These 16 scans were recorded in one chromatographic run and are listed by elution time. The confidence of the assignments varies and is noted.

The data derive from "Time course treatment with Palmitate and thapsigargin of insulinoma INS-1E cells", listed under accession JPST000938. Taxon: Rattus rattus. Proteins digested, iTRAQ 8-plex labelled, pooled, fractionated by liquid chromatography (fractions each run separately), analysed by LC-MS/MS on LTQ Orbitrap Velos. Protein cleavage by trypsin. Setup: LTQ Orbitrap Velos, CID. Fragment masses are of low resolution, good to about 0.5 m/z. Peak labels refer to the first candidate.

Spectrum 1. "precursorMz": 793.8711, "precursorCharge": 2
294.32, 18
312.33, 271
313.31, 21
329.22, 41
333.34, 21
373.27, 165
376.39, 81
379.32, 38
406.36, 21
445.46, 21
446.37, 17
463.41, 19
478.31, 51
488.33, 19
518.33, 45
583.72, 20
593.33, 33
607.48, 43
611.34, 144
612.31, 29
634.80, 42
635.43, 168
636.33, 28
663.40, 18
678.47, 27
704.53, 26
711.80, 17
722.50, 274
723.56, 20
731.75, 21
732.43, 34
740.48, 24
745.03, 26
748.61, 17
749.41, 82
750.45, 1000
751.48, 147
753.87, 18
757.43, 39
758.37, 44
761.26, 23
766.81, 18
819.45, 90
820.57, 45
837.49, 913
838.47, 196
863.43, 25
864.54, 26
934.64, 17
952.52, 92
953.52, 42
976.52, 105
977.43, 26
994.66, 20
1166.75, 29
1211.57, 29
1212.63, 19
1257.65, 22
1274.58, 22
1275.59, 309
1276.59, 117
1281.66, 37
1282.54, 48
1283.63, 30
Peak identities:
750.45: b5
837.49: y7
1275.59: b10
722.50: a5
312.33: y2
838.47: y7 M+1
635.43: b4
751.48: b5 M+1
611.34: y5
1276.59: b10 M+1
976.52: b7
952.52: y8
819.45: y7-H2O
376.39: b1
820.57: y7-H2O M+1
607.48: a4
953.52: y8 M+1
732.43: b5-H2O
593.33: y5-H2O
612.31: y5 M+1
1211.57: y11
636.33: b4 M+1
977.43: b7 M+1
740.48: y6
1257.65: b10-H2O
445.46: b2-H2O
1212.63: y11 M+1
463.41: b2
Peptide matches:
* [iTRAQ8plex]-ASGDDPEPSDHR (prob. 99%)
Mass error: +0.1 ppm
Cleavages seen: 7 of 11
Neutral mass: 1585.728 Da

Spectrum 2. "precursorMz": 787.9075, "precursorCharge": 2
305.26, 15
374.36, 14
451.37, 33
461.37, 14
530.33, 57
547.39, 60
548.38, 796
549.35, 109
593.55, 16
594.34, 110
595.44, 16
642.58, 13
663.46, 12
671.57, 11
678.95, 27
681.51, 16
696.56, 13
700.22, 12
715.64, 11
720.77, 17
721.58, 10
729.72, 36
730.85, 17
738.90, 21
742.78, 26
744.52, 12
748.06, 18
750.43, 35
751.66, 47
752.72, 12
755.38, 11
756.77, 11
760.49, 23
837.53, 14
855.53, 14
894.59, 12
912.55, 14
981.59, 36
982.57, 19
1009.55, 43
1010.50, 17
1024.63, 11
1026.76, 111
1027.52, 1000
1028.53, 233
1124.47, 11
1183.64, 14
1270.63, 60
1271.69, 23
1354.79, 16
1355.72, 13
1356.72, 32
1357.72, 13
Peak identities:
1027.52: b8
548.38: y2
1028.53: b8 M+1
594.34: b3
549.35: y2 M+1
530.33: y2-H2O
1009.55: b8-H2O
981.59: y7
750.43: b5-H2O
982.57: y7 M+1
1010.50: b8-H2O M+1
595.44: b3 M+1
Peptide matches:
* [iTRAQ8plex]-SSDSSSGDPK[iTRAQ8plex] (prob. 99%)
Mass error: -2.6 ppm
Cleavages seen: 2 of 9
Neutral mass: 1573.800 Da

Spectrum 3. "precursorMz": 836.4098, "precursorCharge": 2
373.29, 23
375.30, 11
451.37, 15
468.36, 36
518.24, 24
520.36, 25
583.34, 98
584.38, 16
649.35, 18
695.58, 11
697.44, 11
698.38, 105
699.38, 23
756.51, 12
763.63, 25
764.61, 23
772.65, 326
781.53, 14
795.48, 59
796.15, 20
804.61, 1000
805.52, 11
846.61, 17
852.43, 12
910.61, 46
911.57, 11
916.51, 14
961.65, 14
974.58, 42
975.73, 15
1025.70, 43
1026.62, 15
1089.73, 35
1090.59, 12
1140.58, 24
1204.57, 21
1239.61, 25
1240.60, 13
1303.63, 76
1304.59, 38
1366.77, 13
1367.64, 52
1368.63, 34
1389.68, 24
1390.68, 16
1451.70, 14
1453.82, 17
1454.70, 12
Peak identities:
698.38: b3
583.34: b2
974.58: y6
468.36: b1
699.38: b3 M+1
1204.57: y8
584.38: b2 M+1
975.73: y6 M+1
451.37: y1
Peptide matches:
* [iTRAQ8plex]-YDDM[Oxidation]ASAM[Oxidation]K[iTRAQ8plex] (prob. 90%)
Mass error: -3.3 ppm
Cleavages seen: 4 of 8
Neutral mass: 1670.805 Da

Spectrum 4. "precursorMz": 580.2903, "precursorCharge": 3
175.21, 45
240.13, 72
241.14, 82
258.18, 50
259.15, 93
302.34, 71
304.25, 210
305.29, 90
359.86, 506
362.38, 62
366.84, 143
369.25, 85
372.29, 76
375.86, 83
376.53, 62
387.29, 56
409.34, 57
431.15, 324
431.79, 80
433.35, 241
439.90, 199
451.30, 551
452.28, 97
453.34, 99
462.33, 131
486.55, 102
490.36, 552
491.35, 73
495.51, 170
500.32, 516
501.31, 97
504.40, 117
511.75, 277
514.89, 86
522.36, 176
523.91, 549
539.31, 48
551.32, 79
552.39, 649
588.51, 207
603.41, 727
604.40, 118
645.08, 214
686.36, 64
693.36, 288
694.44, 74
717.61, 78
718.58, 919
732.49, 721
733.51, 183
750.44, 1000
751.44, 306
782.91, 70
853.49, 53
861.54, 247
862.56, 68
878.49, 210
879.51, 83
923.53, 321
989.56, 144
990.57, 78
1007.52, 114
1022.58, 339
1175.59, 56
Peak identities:
750.44: y6
718.58: b10++
603.41: b3
732.49: b4
490.36: b2
451.30: y3
523.91: b7++
751.44: y6 M+1
693.36: y5
861.54: b5
433.35: y3-H2O
645.08: b9++
304.25: y2
878.49: y7
588.51: b8++
439.90: y7++
733.51: b4 M+1
495.51: b6++ or y8-H2O++
989.56: b6
366.84: y6-H2O++ or b4++
462.33: a2
604.40: b3 M+1
504.40: y8++
1007.52: y8
486.55: b6-H2O++
452.28: y3 M+1
514.89: b7-H2O++
375.86: y6++
879.51: y7 M+1
990.57: b6 M+1
694.44: y5 M+1
491.35: b2 M+1
302.34: b3++
782.91: b11++
862.56: b5 M+1
362.38: b1
1175.59: b8
175.21: y1
Peptide matches:
* [iTRAQ8plex]-GQIEEQGELM[Oxidation]ER (prob. 99%)
Mass error: -1.1 ppm
Cleavages seen: 11 of 11
Neutral mass: 1737.849 Da

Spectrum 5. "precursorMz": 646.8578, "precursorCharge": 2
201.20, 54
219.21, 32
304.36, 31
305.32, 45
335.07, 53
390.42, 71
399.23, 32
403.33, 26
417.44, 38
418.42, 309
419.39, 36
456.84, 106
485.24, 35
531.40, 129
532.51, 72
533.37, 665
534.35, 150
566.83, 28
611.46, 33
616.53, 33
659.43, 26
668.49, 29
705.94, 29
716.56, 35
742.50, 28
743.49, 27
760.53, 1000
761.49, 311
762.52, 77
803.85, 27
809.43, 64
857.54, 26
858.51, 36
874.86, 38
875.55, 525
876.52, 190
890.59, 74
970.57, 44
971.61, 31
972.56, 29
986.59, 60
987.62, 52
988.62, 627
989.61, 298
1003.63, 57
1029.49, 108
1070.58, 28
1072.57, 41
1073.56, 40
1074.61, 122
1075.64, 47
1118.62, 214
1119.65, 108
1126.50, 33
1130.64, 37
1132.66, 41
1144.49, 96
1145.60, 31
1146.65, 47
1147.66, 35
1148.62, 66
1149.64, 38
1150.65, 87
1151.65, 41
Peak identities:
760.53: y6
533.37: b2
875.55: y7
761.49: y6 M+1
418.42: b1
1118.62: b7
876.52: y7 M+1
534.35: b2 M+1
531.40: y4
1119.65: b7 M+1
762.52: b4
890.59: b5
390.42: a1
986.59: b6-NH3
1003.63: b6
419.39: b1 M+1
858.51: y7-NH3
616.53: b3-H2O
742.50: y6-H2O
659.43: y5
403.33: y3
857.54: y7-H2O
Peptide matches:
* [iTRAQ8plex]-IDTQQLDR (prob. 99%)
Mass error: -2.2 ppm
Cleavages seen: 7 of 7
Neutral mass: 1291.701 Da

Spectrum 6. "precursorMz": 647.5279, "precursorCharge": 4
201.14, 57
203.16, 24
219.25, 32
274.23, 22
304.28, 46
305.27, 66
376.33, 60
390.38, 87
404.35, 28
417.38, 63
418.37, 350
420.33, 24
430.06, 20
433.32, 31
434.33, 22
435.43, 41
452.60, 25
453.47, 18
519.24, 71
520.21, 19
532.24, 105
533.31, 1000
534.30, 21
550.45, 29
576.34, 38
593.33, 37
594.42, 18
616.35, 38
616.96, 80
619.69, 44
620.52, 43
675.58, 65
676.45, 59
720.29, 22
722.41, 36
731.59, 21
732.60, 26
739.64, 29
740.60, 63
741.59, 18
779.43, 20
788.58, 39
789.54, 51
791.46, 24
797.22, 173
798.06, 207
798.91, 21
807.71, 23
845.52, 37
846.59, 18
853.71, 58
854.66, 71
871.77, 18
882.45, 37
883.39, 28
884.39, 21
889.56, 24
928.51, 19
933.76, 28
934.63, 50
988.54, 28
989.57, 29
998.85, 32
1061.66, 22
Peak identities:
797.22: y13++
616.96: y15-H2O+++ or y15-NH3+++
376.33: b1
593.33: b3
722.41: b4
433.32: b2
594.42: b3 M+1
Peptide matches:
* [iTRAQ8plex]-AGC[Carbamidomethyl]EC[Carbamidomethyl]LNESDEHGFDNC[Carbamidomethyl]LR (prob. 90%)
Mass error: -0.6 ppm
Cleavages seen: 5 of 18
Neutral mass: 2586.082 Da

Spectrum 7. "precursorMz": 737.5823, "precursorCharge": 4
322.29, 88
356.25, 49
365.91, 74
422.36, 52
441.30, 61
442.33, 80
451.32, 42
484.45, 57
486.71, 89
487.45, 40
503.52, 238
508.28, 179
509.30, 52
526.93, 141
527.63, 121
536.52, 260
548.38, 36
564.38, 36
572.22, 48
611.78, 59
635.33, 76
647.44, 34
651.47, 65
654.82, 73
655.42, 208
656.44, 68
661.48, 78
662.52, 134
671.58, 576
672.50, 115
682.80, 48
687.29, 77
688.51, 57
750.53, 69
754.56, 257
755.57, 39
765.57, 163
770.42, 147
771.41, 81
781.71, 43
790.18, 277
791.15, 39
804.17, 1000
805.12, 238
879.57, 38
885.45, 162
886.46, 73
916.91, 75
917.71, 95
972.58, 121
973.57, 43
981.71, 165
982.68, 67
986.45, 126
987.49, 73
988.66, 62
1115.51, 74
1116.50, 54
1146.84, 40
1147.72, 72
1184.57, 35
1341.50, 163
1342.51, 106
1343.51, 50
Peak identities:
804.17: b11++
671.58: y11++
536.52: b11+++
754.56: b10++
655.42: y5
508.28: y4
981.71: b14++
1341.50: y11
885.45: y7
770.42: y6
662.52: y11-H2O++
986.45: y8
972.58: b5
1342.51: y11 M+1
486.71: b5++
322.29: y2
771.41: y6 M+1
442.33: b1
661.48: b8++
916.91: b13++
1115.51: y9
365.91: b3++
886.46: y7 M+1
987.49: y8 M+1
656.44: y5 M+1
1116.50: y9 M+1
509.30: y4 M+1
422.36: b4++
973.57: b5 M+1
451.32: y3
1184.57: b7
Peptide matches:
* [iTRAQ8plex]-HC[Carbamidomethyl]QLEPDHEGVPEETDDFGEFR (prob. 99%)
Mass error: -1.1 ppm
Cleavages seen: 16 of 21
Neutral mass: 2946.300 Da

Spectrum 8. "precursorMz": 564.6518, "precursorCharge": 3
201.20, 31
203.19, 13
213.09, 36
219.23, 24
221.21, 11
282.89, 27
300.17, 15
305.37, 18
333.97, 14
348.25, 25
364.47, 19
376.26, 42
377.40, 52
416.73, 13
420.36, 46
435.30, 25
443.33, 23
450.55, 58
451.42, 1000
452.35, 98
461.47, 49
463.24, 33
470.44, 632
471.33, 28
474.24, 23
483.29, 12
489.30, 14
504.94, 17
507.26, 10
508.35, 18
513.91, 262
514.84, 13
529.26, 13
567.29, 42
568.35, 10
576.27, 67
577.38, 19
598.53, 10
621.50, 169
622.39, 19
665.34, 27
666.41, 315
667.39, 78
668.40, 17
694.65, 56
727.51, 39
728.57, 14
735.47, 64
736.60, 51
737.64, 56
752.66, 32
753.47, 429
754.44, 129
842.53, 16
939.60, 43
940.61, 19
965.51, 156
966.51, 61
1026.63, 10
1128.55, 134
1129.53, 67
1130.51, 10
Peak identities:
451.42: y1
470.44: y5++
753.47: b4
666.41: b3
513.91: y6++
621.50: b8++
965.51: b6
1128.55: b7
754.44: b4 M+1
452.35: y1 M+1
667.39: b3 M+1
1129.53: b7 M+1
735.47: b4-H2O
966.51: b6 M+1
377.40: b4++
461.47: y5-H2O++
420.36: b1
939.60: y5
567.29: b2
727.51: y3
282.89: y2++
474.24: b6-H2O++
940.61: y5 M+1
842.53: y4
728.57: y3 M+1
1026.63: y6
568.35: b2 M+1
Peptide matches:
* [iTRAQ8plex]-DFVSPDYLK[iTRAQ8plex] (prob. 99%)
Mass error: -3.3 ppm
Cleavages seen: 8 of 8
Neutral mass: 1690.934 Da

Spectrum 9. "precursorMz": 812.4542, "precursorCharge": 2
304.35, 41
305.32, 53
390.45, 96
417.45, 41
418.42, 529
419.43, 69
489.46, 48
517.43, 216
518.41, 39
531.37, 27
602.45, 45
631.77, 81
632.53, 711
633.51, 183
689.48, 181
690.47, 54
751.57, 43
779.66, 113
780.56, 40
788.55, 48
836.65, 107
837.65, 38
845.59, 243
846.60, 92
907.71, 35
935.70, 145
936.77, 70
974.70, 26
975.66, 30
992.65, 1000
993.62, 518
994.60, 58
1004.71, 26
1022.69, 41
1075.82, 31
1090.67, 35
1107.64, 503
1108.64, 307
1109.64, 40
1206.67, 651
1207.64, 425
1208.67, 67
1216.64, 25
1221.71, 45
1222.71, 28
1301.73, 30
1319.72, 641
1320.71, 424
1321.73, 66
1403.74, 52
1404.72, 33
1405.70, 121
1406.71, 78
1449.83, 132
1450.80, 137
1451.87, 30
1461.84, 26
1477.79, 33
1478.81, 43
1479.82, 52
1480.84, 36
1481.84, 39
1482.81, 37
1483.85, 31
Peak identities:
992.65: y9
632.53: b3
1206.67: y11
418.42: b1
993.62: y9 M+1
1107.64: y10
1207.64: y11 M+1
1108.64: y10 M+1
845.59: y8
517.43: b2
633.51: b3 M+1
689.48: y6
935.70: b6
1450.80: b11 M+1
1449.83: b11
779.66: b4
836.65: b5
390.45: a1
846.60: y8 M+1
936.77: b6 M+1
419.43: b1 M+1
690.47: y6 M+1
489.46: a2
788.55: y7
1221.71: b9
602.45: y5
751.57: a4
1022.69: b7
780.56: b4 M+1
518.41: b2 M+1
837.65: b5 M+1
1090.67: y10-NH3
907.71: a6
1075.82: b8-H2O
975.66: y9-NH3
1222.71: b9 M+1
531.37: y4
974.70: y9-H2O
1004.71: b7-H2O
Peptide matches:
* [iTRAQ8plex]-LVDFGVSAQLDR (prob. 99%)
Mass error: +0.2 ppm
Cleavages seen: 10 of 11
Neutral mass: 1622.894 Da

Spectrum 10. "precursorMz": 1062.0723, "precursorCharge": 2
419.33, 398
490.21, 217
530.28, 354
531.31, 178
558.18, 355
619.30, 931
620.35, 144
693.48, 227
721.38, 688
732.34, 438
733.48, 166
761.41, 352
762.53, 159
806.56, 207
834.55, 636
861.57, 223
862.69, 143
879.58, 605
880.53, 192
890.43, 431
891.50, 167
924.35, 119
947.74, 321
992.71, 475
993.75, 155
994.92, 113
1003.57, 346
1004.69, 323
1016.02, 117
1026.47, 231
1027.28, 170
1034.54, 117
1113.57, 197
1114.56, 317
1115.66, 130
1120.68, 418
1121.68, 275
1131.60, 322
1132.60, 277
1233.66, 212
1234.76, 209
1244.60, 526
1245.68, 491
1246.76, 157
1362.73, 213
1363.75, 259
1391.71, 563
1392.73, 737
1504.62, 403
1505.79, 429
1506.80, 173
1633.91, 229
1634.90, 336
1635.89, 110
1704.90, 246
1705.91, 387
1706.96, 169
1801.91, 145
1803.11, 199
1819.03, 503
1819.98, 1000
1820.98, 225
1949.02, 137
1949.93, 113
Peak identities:
1819.98: b13
619.30: b3
879.58: b5
1391.71: y11
1244.60: y10
1245.68: y10 M+1
992.71: b6
732.34: b4
890.43: y7
1505.79: y12 M+1
1120.68: b7
1504.62: y12
419.33: b1
761.41: y6
1003.57: y8
1131.60: y9
1132.60: y9 M+1
1121.68: b7 M+1
1704.90: y14
1633.91: y13
1820.98: b13 M+1
861.57: b5-H2O
490.21: b2
1362.73: b9
1233.66: b8
1803.11: b13-NH3
1113.57: y9-H2O
880.53: b5 M+1
891.50: y7 M+1
733.48: b4 M+1
762.53: y6 M+1
993.75: b6 M+1
1801.91: b13-H2O
620.35: b3 M+1
862.69: b5-H2O M+1
1949.02: b14
1949.93: b14 M+1
Peptide matches:
* [iTRAQ8plex]-NAELFLQLETEQVER (prob. 90%)
Mass error: +4.1 ppm
Cleavages seen: 11 of 14
Neutral mass: 2122.130 Da

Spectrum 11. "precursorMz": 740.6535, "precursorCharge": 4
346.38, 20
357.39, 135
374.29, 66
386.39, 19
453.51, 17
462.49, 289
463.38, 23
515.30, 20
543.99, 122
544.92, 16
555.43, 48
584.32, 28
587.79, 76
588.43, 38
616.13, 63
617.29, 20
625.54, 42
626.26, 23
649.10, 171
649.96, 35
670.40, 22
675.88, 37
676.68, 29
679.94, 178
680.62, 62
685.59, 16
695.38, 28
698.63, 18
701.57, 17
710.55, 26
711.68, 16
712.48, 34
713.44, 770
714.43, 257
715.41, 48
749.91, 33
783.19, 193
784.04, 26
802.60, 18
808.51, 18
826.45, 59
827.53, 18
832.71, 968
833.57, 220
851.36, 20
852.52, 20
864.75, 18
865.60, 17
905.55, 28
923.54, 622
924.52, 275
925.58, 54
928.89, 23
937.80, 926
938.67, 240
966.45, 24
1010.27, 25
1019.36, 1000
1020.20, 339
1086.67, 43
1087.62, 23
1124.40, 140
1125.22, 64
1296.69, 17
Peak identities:
1019.36: b15++
832.71: b12++
937.80: b14++
713.44: y6
923.54: y8
462.49: y8++
924.52: y8 M+1
714.43: y6 M+1
783.19: b11++
649.10: y11++
1124.40: b17++
357.39: y6++
543.99: y9++
616.13: y5
826.45: y7
1086.67: y9
675.88: b9++
695.38: y6-H2O
1087.62: y9 M+1
515.30: y4
617.29: y5 M+1
827.53: y7 M+1
1296.69: y11
Peptide matches:
* [iTRAQ8plex]-LTRDDFLGQVDVPLYPLPTENPR (prob. 99%)
Mass error: +3.1 ppm
Cleavages seen: 9 of 22
Neutral mass: 2958.585 Da

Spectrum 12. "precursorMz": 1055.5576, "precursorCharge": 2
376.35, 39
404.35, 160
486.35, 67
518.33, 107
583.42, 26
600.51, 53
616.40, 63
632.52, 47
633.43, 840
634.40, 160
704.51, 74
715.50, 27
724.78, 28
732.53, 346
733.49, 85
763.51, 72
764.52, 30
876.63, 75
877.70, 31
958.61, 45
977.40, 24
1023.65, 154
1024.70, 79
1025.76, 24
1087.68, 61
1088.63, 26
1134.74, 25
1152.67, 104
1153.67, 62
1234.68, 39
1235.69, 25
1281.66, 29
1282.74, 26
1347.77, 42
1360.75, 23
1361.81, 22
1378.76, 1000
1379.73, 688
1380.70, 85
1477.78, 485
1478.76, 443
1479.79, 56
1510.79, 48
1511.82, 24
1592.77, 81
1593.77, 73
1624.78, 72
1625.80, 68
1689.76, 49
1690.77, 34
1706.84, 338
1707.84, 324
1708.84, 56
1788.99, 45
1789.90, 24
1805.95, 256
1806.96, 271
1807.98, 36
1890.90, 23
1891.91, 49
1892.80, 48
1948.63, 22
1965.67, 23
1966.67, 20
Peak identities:
1378.76: y11
633.43: b3
1379.73: y11 M+1
1477.78: y12
1478.76: y12 M+1
732.53: b4
1706.84: y14
1707.84: y14 M+1
634.40: b3 M+1
404.35: b1
1023.65: y8
518.33: b2
1152.67: y9
733.49: b4 M+1
1592.77: y13
1024.70: y8 M+1
876.63: y7
704.51: a4
1593.77: y13 M+1
763.51: y6
1624.78: b11
1625.80: b11 M+1
486.35: y4
616.40: b3-NH3
1153.67: y9 M+1
1087.68: b7
600.51: y5
1510.79: b10
958.61: b6
1347.77: b9
376.35: a1
1234.68: b8
877.70: y7 M+1
764.52: y6 M+1
1281.66: y10
715.50: b4-NH3
1282.74: y10 M+1
583.42: y5-NH3
1088.63: b7 M+1
1235.69: b8 M+1
1134.74: y9-H2O
1511.82: b10 M+1
1360.75: y11-H2O
Peptide matches:
* [iTRAQ8plex]-VNDVPEEFLYNPLTR (prob. 99%)
Mass error: -2.0 ppm
Cleavages seen: 11 of 14
Neutral mass: 2109.101 Da

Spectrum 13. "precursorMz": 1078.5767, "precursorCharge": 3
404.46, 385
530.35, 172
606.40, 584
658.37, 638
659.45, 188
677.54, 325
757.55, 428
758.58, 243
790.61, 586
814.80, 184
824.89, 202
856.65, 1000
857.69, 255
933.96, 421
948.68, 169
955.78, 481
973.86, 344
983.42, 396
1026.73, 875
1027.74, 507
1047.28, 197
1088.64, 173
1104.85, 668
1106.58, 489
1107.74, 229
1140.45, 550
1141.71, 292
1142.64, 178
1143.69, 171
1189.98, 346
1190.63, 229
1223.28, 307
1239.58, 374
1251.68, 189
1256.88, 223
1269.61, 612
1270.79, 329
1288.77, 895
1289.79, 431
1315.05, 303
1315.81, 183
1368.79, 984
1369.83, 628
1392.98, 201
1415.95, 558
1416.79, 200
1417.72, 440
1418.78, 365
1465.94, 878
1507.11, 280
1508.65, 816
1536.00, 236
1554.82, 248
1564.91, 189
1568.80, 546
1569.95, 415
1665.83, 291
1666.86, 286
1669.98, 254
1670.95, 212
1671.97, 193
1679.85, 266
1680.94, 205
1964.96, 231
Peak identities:
1368.79: b10
1465.94: b11
1369.83: b10 M+1
606.40: b3
1568.80: y11
955.78: b15++
933.96: y14++
1569.95: y11 M+1
1315.05: y21++
1665.83: b13
1666.86: b13 M+1
948.68: b6
Peptide matches:
* [iTRAQ8plex]-SITDNISYGLPTVPFEM[Oxidation]VVEAAQK[iTRAQ8plex] (prob. 50%)
Neutral mass: 3232.708 Da

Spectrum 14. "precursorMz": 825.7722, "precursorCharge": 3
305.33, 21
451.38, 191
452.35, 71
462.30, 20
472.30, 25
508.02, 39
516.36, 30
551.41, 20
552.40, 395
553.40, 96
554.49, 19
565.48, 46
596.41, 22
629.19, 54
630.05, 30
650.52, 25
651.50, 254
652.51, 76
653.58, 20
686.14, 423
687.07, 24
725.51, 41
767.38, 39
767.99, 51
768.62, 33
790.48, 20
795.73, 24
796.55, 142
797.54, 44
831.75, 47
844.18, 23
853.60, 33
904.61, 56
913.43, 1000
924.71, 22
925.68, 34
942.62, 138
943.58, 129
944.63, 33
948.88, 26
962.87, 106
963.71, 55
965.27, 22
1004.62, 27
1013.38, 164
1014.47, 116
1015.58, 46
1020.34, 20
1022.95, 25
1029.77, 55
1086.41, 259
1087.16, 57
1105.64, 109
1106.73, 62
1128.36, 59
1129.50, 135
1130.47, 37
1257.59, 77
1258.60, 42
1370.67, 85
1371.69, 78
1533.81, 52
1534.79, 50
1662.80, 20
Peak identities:
913.43: b13++
686.14: b10++
552.40: y2
651.50: y3
451.38: y1
1013.38: b15++
796.55: b5 or y4-H2O
942.62: y5
1129.50: b8
1105.64: y6
962.87: b14++
553.40: y2 M+1
1370.67: b10
1371.69: b10 M+1
1257.59: b9
652.51: y3 M+1
452.35: b1
1106.73: y6 M+1
1533.81: b11
1534.79: b11 M+1
565.48: b8++
1258.60: b9 M+1
725.51: b4
1130.47: b8 M+1
Peptide matches:
* [iTRAQ8plex]-FSADAFADQLYQYVTK[iTRAQ8plex] (prob. 99%)
Mass error: +0.2 ppm
Cleavages seen: 9 of 15
Neutral mass: 2474.295 Da

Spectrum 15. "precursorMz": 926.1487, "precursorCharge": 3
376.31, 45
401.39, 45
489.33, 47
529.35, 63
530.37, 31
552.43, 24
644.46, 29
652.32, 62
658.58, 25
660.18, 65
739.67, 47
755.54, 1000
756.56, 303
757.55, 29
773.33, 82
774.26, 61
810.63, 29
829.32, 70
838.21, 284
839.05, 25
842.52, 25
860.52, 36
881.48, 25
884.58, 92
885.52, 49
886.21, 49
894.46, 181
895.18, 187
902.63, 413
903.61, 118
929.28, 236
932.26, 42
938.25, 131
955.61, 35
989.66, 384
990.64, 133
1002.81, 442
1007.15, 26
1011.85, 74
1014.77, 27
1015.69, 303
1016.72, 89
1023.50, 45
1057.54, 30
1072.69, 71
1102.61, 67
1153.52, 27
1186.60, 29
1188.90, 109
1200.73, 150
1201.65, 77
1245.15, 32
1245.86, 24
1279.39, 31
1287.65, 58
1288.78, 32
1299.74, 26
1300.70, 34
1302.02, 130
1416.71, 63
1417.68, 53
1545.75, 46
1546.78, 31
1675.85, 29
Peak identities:
755.54: y7
1002.81: b15-H2O++
902.63: y8 or b5
989.66: y9
756.56: y7 M+1
1015.69: b6
838.21: b12++
929.28: b14-H2O++ or y17-H2O++
894.46: b13++
1200.73: b8
990.64: y9 M+1
938.25: y17++ or b14++
1302.02: b21++
1188.90: b19++
884.58: b5-H2O or y8-H2O
1016.72: b6 M+1
773.33: b11++
1201.65: b8 M+1
1072.69: b7
1102.61: y10
529.35: y5
1416.71: b10
1287.65: b9
1417.68: b10 M+1
489.33: b2
739.67: b4
1545.75: b11
376.31: b1
401.39: y3
1288.78: b9 M+1
1245.15: b20++
1546.78: b11 M+1
881.48: y16++
658.58: y6
Peptide matches:
* [iTRAQ8plex]-ALYSYIGQSEEELSFPEGALIR (prob. 99%)
Mass error: -1.1 ppm
Cleavages seen: 17 of 21
Neutral mass: 2775.424 Da

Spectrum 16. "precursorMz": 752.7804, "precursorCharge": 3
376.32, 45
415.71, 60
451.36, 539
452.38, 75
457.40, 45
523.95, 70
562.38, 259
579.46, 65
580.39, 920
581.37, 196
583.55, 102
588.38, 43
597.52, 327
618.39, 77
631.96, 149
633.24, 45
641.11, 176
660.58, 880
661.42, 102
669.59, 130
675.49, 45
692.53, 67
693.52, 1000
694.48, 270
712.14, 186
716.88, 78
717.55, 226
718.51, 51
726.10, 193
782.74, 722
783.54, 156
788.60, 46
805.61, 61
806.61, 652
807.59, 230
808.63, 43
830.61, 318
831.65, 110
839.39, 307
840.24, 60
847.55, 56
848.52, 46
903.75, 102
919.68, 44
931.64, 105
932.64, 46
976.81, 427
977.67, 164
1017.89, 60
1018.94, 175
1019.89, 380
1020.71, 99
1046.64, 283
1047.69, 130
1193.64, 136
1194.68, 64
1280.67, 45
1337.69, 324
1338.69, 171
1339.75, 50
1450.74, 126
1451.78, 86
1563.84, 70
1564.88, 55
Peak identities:
693.52: y3
580.39: y2
660.58: b10-H2O++
782.74: b12++
806.61: y4
451.36: y1
976.81: y6
597.52: b8++
1337.69: b10
830.61: b5
839.39: b13++
1046.64: b7
694.48: y3 M+1
562.38: y2-H2O
807.59: y4 M+1
717.55: b4
581.37: y2 M+1
726.10: b11++
641.11: b9++
1338.69: b10 M+1
977.67: y6 M+1
631.96: b9-H2O++
1193.64: b8
1047.69: b7 M+1
669.59: b10++
1450.74: b11
831.65: b5 M+1
931.64: b6
903.75: b14++
1451.78: b11 M+1
716.88: b11-H2O++
618.39: b3
452.38: y1 M+1
1563.84: b12
1194.68: b8 M+1
1564.88: b12 M+1
718.51: b4 M+1
788.60: y4-H2O
932.64: b6 M+1
675.49: y3-H2O
1280.67: b9
376.32: b1
919.68: y5
588.38: b8-H2O++
Peptide matches:
* [iTRAQ8plex]-ALEVITDFSGIILEK[iTRAQ8plex] (prob. 99%)
Mass error: -2.0 ppm
Cleavages seen: 13 of 14
Neutral mass: 2255.319 Da